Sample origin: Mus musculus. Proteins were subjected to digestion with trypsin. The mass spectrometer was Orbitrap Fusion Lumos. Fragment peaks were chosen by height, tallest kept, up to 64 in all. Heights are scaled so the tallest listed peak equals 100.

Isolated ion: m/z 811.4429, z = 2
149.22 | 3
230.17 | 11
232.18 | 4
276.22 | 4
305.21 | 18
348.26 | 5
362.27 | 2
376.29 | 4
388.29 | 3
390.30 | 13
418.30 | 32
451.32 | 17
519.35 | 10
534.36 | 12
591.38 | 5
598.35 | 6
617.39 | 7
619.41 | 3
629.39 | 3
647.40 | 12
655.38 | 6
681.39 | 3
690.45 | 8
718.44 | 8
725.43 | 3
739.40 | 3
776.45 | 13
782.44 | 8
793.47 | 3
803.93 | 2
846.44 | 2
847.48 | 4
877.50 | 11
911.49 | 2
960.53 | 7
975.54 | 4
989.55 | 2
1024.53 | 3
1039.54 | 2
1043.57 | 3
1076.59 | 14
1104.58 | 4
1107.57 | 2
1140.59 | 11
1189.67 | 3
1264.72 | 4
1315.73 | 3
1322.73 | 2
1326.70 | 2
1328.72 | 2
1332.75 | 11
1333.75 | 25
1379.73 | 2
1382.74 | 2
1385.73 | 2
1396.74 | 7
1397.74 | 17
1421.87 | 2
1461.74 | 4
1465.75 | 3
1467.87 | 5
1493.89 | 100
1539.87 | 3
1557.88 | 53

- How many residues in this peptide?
  It contains 8 residues.

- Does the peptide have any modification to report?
  Yes, this peptide carries a TMTpro tag on the N-terminus, oxidation on M6, oxidation on M7 and a TMTpro tag on K8.

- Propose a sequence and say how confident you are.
  (tmtpro)-ITQETM(ox)M(ox)K(tmtpro)
Reliability: 99%

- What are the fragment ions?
  b1 (418.30), cleaved tag (305.21), y1 (451.32), b4 (776.45), a1 (390.30), b3 (647.40), y2-CH4SO (534.36), b5 (877.50), y7-CH4SO (1140.59), b2 (519.35), y4-CH4SO (782.44), b6-CH4SO (960.53), y2 (598.35), y3-CH4SO (681.39), b6 (1024.53), a3 (619.41), b3-H2O (629.39), y5-CH4SO (911.49), y6-CH4SO (1039.54), b7-CH4SO (1107.57), y4 (846.44)

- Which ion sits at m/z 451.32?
  m/z 451.32 is labelled y1, which refers to the last residue (K), charge 1+.